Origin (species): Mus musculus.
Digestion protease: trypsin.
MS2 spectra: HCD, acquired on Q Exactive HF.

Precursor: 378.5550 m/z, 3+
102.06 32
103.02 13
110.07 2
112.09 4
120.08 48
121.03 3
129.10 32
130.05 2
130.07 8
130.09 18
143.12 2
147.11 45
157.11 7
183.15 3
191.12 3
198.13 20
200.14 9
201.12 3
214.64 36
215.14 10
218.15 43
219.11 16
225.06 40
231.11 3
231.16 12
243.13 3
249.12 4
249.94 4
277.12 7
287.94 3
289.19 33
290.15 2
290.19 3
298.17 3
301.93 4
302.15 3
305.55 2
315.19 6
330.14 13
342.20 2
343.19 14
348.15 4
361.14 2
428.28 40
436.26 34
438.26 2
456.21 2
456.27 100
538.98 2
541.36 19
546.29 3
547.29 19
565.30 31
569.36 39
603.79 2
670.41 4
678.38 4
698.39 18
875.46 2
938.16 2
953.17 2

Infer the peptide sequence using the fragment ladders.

For precursor m/z 378.5550 and charge 3+: neutral mass 1132.643 Da.

Beginning at water plus a proton (19.018), read the y ions from the C-terminus:
y1 147.11: +128.09 = K
y2 218.15: +71.04 = A
y3 289.19: +71.04 = A
y4 436.26: +147.07 = F
y5 565.30: +129.04 = E
y6 678.38: +113.08 = L/I
How far from the last y ion to MH+? 455.27 = unidentified residues

Starting from a proton (1.007), the b series reads from the N-terminus:
b2 343.19: +342.18 = a gap (could be R + W, in either order)
b3 456.27: +113.08 = L/I
b4 569.36: +113.09 = L/I
b5 698.39: +129.03 = E

These steps get as far as [342.18 Da]LLEFAAK, leaving the gaps open. L is written for L/I.

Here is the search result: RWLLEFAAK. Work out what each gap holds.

342.18: RW, 342.180 by calculation
The peptide's calculated mass is 1132.639 Da.

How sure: firm, 99%
Peak identities: 102.06 is imm. E | 112.09 is imm. R-NH3 | 120.08 is imm. F | 129.10 is y1-H2O | 130.09 is y1-NH3 | 147.11 is y1 | 191.12 is internal-FA-CO | 200.14 is y2-H2O | 201.12 is y2-NH3 | 215.14 is internal-LE-CO | 218.15 is y2 | 219.11 is internal-FA | 243.13 is internal-LE | 249.12 is internal-EF-CO | 277.12 is internal-EF | 289.19 is y3 | 290.15 is internal-FAA | 315.19 is a2 | 330.14 is internal-EFA-H2O | 343.19 is b2 | 348.15 is internal-EFA | 428.28 is a3 | 436.26 is y4 | 438.26 is b3-H2O | 456.27 is b3 | 541.36 is a4 | 547.29 is y5-H2O | 565.30 is y5 | 569.36 is b4 | 670.41 is a5 | 678.38 is y6 | 698.39 is b5